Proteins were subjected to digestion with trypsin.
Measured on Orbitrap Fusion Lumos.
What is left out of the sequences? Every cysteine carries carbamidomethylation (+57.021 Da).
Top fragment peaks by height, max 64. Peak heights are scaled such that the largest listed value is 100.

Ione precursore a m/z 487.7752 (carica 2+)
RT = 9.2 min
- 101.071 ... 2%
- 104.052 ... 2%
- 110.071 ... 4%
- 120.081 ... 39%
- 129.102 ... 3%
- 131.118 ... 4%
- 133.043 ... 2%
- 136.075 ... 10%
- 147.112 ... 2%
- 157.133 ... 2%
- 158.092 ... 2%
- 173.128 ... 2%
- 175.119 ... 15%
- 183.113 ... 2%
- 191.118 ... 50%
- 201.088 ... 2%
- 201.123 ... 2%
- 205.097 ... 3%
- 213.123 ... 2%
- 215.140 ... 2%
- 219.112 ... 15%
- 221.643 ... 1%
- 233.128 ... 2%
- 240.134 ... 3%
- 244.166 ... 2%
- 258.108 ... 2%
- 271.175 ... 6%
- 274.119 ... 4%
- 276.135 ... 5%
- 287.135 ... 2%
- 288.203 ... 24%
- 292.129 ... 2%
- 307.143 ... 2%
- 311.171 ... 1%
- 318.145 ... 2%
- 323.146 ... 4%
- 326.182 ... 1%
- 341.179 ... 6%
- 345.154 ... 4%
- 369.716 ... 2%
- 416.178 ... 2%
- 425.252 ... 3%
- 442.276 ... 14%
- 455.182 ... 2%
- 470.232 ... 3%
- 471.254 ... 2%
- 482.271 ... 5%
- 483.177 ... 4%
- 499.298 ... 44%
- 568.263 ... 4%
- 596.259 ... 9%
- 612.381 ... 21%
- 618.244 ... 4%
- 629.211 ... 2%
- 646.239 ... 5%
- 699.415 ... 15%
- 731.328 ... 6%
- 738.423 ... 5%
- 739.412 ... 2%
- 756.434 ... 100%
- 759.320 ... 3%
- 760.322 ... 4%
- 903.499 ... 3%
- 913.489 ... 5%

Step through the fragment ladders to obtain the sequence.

With a charge of 2+, the precursor at m/z 487.7752 amounts to 973.536 Da as a neutral molecule.

y series, read from the C-terminus, starting from water plus a proton (19.018):
y1 175.119: +156.101 = R
y2 288.203: +113.084 = L/I
y4 442.276: +154.073 = a gap (could be G + P, in either order)
y5 499.298: +57.022 = G
y6 612.381: +113.083 = L/I
y7 699.415: +87.034 = S
y8 756.434: +57.019 = G
y9 903.499: +147.065 = F
Last y -> MH+ (whole peptide): 71.04 = A

b series, N-terminal end first, starting from the mass of a proton (1.007):
b2 219.112: +218.105 = a gap (could be A + F, in either order)
b3 276.135: +57.023 = G

These singly charged ions give only part of the sequence: AFGSLG(154.073 Da)LR. Each L may be isoleucine.

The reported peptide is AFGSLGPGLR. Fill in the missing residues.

154.073: PG, 154.074 by calculation
Peptide mass: 973.535 Da (calculated).

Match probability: 0.99
Fragment ions: 175.119 y1, 288.203 y2, 442.276 y4, 499.298 y5, 612.381 y6, 699.415 y7, 756.434 y8, 903.499 y9, 219.112 b2, 276.135 b3, 158.092 y1-NH3, 271.175 y2-NH3, 425.252 y4-NH3, 482.271 y5-NH3, 738.423 y8-H2O, 739.412 y8-NH3, 369.716 y8-H2O^2, 345.154 b4-H2O, 191.118 a2, 173.128 internal SL-CO, 183.113 internal SL-H2O, 201.123 internal SL, 205.097 internal FG, 274.119 internal FGS-H2O, 292.129 internal FGS, 120.081 imm. F